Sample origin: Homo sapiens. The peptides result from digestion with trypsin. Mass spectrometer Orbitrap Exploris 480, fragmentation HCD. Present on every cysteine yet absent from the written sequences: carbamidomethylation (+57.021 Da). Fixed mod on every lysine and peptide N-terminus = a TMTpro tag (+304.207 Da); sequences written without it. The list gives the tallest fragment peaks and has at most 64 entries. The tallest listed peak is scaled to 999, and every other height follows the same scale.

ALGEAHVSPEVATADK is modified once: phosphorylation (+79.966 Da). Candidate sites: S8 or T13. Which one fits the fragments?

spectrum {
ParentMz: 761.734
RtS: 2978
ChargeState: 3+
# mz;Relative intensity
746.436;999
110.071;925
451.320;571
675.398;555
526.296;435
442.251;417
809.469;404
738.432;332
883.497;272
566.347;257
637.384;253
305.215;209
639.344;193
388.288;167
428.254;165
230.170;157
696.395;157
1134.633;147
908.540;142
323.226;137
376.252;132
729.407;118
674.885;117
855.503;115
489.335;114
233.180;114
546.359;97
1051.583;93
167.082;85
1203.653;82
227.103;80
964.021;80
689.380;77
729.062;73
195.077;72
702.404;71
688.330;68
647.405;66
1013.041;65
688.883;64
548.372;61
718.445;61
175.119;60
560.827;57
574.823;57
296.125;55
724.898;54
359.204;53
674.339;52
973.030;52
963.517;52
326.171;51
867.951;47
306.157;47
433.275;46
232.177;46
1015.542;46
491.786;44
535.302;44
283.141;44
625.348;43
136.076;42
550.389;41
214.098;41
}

For y4 at 738.432, y5 at 809.469 and y8 at 1134.633, S8 gives a match and placement on T13 gives none. It sits on S8: ALGEAHVS(+79.97)PEVATADK.

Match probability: 0.99
Assignments: immonium H 110.071; int PE 227.103; whole tag 305.215; int PEV 326.171; b1 376.252; b6^2 442.251; y1 451.320; b2 489.335; b7^2 491.786; b8-H3PO4^2 526.296; b3 546.359; y2 566.347; b9-H3PO4^2 574.823; y3 637.384; b10-H3PO4^2 639.344; a4 647.405; b4 675.398; b10^2 688.330; b11-H3PO4^2 688.883; b11-H3PO4^2 iso1 689.380; a5 718.445; y4 738.432; b5 746.436; y5 809.469; a6 855.503; b15-H3PO4^2 867.951; b6 883.497; y6 908.540; b8-H3PO4 1051.583; y8 1134.633; y9-H3PO4 1203.653